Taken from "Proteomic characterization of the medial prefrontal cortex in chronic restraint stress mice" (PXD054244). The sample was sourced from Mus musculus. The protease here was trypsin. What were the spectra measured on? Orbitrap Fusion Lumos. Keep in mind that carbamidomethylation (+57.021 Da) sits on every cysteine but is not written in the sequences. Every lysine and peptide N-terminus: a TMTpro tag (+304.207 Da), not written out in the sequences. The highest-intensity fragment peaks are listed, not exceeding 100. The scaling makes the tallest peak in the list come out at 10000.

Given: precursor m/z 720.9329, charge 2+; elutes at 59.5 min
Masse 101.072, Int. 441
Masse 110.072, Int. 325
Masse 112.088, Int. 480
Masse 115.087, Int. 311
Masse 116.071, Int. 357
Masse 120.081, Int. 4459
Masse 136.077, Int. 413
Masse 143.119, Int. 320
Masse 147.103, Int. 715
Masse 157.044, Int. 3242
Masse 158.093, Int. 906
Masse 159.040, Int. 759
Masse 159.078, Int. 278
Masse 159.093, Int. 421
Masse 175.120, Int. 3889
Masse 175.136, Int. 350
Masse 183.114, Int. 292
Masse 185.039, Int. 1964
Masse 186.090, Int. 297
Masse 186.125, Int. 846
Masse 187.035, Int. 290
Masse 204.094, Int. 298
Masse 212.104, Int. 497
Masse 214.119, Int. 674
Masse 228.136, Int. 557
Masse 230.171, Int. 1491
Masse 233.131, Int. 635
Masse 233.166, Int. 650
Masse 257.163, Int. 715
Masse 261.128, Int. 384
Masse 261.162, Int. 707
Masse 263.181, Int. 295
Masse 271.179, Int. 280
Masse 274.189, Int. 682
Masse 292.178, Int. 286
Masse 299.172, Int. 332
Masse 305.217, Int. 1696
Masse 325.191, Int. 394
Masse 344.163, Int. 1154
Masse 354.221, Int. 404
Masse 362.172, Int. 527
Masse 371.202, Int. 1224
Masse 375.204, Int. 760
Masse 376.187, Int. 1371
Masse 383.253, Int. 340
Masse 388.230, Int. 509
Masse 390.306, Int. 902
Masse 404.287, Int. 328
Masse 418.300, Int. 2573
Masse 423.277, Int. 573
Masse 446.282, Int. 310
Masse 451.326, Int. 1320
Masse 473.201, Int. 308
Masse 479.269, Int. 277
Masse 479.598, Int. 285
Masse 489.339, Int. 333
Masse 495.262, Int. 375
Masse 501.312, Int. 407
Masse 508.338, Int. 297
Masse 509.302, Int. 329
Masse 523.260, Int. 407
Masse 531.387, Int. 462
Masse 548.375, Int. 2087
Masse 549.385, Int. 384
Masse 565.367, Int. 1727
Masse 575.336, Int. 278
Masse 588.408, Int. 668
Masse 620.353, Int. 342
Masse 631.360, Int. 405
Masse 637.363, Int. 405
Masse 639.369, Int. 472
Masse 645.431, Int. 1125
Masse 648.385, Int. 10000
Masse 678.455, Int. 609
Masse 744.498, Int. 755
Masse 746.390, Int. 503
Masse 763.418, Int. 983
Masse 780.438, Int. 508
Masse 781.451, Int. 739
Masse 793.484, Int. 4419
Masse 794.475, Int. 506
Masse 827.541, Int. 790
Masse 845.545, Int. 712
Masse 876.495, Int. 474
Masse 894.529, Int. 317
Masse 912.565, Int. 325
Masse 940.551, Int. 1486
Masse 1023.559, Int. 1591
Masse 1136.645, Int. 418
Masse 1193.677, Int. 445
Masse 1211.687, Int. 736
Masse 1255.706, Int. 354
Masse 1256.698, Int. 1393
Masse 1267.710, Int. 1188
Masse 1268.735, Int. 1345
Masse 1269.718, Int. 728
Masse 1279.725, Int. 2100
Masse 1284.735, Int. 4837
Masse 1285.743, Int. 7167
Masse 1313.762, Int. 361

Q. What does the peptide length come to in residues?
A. Residue count: 9.

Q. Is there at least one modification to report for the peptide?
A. No reportable modification.

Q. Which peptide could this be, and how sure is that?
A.
#1 LFLDFLNVR (confidence 99%)

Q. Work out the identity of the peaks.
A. Imm-R-NH3 at 112.088 | Imm-F at 120.081 | y1-NH3+ at 158.093 | y1+ at 175.120 | y2-NH3+ at 257.163 | y2+ at 274.189 | intact tag at 305.217 | y3-NH3+ at 371.202 | FLN internal at 375.204 | FLD internal at 376.187 | y3+ at 388.230 | a1+ at 390.306 | b1+ at 418.300 | y4+ at 501.312 | FLDF internal at 523.260 | b2+ at 565.367 | y5-NH3+ at 631.360 | y5+ at 648.385 | b3+ at 678.455 | y6-NH3+ at 746.390 | y6+ at 763.418 | b4+ at 793.484 | y7+ at 876.495 | b5+ at 940.551 | y8+ at 1023.559
Probable second peptide in the scan: LLGGVTIAQGGVLPNIQAVLLPK (4+, m/z 720.71): b2+ at 531.387 | y2+ at 548.375 | b3+ at 588.408 | b4+ at 645.431 | b5+ at 744.498 | b6+ at 845.545